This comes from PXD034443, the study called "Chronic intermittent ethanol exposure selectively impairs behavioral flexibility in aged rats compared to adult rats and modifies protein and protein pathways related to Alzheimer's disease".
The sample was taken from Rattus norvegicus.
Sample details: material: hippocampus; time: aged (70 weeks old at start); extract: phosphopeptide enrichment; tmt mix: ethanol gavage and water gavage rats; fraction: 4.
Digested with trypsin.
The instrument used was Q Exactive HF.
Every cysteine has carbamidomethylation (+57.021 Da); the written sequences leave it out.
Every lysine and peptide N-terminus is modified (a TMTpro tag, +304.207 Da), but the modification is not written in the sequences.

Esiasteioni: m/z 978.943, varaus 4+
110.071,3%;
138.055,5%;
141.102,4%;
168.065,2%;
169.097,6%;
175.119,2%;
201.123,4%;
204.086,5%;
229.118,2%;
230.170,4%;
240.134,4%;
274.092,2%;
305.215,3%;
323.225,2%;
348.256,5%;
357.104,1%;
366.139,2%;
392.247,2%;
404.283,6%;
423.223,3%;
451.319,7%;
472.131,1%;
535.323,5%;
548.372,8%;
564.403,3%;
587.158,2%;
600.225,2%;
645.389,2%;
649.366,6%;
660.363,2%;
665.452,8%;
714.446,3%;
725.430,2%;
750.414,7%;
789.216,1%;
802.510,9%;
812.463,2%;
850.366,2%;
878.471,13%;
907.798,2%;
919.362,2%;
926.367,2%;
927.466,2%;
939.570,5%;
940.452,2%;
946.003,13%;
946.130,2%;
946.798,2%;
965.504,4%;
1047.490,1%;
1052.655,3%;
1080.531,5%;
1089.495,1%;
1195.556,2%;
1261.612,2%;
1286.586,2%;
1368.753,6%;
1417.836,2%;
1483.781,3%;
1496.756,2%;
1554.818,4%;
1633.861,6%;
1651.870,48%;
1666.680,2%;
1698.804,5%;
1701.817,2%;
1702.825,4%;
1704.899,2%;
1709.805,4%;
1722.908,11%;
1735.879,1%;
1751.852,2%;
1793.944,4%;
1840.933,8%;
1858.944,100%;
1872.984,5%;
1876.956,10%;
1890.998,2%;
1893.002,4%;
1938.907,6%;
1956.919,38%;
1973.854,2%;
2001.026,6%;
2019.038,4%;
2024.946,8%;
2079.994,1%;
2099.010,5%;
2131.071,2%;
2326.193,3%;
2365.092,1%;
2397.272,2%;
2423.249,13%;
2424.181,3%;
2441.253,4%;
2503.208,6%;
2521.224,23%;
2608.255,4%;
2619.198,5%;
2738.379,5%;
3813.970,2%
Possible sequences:
- VMNTQSDDS[Phospho]GDDDEEPAAPADNSDLHHTLK (99%)
Chemical formula: C145[13C]14H249N40[15N]4O66PS | Matched intensity: 34% | Observed mass: 3911.743 Da
Matched peaks: 110.07 (H immonium), 240.13 (int PAA), 305.22 (intact tag), 404.28 (b_1), 451.32 (y_1), 535.32 (b_2), 564.40 (y_2), 600.23 (int PADNSD), 649.37 (b_3), 665.45 (y_3), 750.41 (b_4), 802.51 (y_4), 878.47 (b_5), 939.57 (y_5), 946.00 (y_15++), 965.50 (b_6), 1052.66 (y_6), 1080.53 (b_7), 1195.56 (b_8), 1368.75 (y_9), 1483.78 (y_10), 1554.82 (y_11), 1633.86 (y_12-H2O), 1651.87 (y_12), 1666.68 (b_13-H3PO4), 1704.90 (y_13-H2O), 1722.91 (y_13), 1793.94 (y_14), 1872.98 (y_15-H2O), 1891.00 (y_15), 2131.07 (y_17-H2O)